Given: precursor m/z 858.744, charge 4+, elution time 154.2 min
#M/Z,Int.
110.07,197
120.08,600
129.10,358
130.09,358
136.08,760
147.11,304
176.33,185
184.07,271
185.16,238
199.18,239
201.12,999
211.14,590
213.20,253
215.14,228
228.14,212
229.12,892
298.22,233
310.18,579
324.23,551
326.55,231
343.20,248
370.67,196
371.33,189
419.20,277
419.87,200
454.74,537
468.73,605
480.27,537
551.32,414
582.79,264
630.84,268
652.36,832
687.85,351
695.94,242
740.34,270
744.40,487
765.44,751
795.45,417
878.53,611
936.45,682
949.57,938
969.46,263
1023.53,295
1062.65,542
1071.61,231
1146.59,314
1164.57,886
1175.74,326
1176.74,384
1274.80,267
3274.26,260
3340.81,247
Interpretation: VEPYEVHNPVPLIVGSSIGGLVLLALITAGLYK
Match probability: 0.90
Next best: nothing close
Formula: C162H263N37O44 | Theoretical neutral mass: 3430.9480 Da | Bond coverage: 15 of 32 | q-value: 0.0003 | Neutral mass: 3430.947 Da | Residues the ladder does not order: V1-E2, P3-V10, P11-L12, V14-L21, G30-L31
Ion assignments:
201.12,a2
949.57,y9
229.12,b2
1164.57,b10
652.36,y6
136.08,imm. Y
765.44,y7
878.53,y8
211.14,int PL
310.18,y2
324.23,int PLI
1062.65,y10
480.27,y4
744.40,b13++
551.32,y5
1176.74,y11 M+1
129.10,y1-H2O
130.09,y1-NH3
687.85,b12++
1175.74,y11
147.11,y1
740.34,int PYEVHN
1274.80,y12
582.79,b10++
343.20,int ITAG
215.14,int IT
228.14,int IGG
110.07,imm. H

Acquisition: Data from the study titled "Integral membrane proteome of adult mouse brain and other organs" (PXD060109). This sample is of Mus musculus origin. Recorded for this sample: genotype: wild type; material: lung; extract: integral membrane fraction (carbonate-extracted); time: adult. Protease used: trypsin.